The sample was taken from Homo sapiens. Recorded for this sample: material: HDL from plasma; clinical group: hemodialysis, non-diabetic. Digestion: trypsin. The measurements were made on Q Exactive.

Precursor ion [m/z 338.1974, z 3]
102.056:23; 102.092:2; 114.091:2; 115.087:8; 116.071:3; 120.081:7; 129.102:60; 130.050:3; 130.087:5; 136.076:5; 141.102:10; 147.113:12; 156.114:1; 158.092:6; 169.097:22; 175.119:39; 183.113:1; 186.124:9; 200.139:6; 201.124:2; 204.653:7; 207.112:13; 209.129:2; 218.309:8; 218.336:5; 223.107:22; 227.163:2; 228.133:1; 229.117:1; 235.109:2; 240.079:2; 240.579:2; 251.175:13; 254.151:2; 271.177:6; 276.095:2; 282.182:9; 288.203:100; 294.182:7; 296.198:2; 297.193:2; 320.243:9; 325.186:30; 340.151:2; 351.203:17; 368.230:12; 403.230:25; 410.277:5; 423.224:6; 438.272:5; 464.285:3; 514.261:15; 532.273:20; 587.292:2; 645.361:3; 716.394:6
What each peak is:
ion	m/z
y2	288.203
y1	175.119
y3	403.230
Imm-E	102.056
int. PA	169.097
y4	532.273
b4-NH3	351.203
y4-H2O	514.261
b4	368.230
int. PA-CO	141.102
int. PAL	282.182
b2	200.139
y2-NH3	271.177
y1-NH3	158.092
y6	716.394
int. KPAL	410.277
y5	645.361
b5-NH3	464.285
int. DL-CO	201.124
b3	297.193
b2-NH3	183.113
int. DL	229.117
Potential peptides:
* AKPALEDLR (98%)
Elemental formula: C44H77N13O14
Calculated monoisotopic mass: 1011.5713 Da
Error: -0.9 ppm
Backbone bonds with an ion: 7 of 8
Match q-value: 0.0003
Source protein: Apolipoprotein A-I (APOA1, P02647)
Location: 231-239
Species: Homo sapiens
Residues the ladder does not order: A1-K2